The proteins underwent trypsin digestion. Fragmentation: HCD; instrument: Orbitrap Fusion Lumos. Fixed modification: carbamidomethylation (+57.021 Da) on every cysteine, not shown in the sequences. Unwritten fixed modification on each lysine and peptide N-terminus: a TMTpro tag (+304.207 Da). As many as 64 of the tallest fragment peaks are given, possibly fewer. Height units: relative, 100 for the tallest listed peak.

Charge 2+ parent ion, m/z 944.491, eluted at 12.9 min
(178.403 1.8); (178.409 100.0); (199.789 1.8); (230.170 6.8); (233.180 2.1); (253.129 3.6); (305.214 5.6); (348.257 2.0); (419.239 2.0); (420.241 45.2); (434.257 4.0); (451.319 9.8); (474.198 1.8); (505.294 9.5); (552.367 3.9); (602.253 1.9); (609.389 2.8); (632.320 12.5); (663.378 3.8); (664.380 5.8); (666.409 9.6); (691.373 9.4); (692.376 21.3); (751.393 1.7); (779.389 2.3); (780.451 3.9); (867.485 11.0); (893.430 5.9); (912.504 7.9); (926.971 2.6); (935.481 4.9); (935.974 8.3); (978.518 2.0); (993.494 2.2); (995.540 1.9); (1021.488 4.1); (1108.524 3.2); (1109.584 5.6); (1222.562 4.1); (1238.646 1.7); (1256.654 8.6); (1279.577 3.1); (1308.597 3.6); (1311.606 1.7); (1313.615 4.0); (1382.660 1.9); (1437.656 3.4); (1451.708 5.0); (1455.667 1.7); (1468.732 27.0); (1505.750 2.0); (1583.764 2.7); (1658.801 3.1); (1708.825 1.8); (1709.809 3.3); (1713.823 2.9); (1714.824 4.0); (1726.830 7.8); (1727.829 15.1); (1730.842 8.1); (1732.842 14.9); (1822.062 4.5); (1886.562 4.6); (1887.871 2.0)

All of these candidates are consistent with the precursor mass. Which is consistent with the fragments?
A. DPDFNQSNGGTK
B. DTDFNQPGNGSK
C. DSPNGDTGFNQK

A, that is, DPDFNQSNGGTK. How many b and y ions match? 19 for A, 4 for B and 4 for C.

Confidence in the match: almost certain
What each peak is: 305.21 (cleaved tag), 420.24 (b1), 451.32 (y1), 474.20 (internal PDFN), 552.37 (y2), 602.25 (internal PDFNQ), 609.39 (y3), 632.32 (b3), 666.41 (y4), 751.39 (a4), 779.39 (b4), 780.45 (y5), 867.49 (y6), 893.43 (b5), 935.48 (precursor-H2O(2+)), 935.97 (precursor-NH3(2+)), 978.52 (y7-NH3), 993.49 (a6), 995.54 (y7), 1021.49 (b6), 1108.52 (b7), 1109.58 (y8), 1222.56 (b8), 1238.65 (y9-H2O), 1256.65 (y9), 1279.58 (b9), 1437.66 (b11), 1451.71 (y11-NH3), 1468.73 (y11)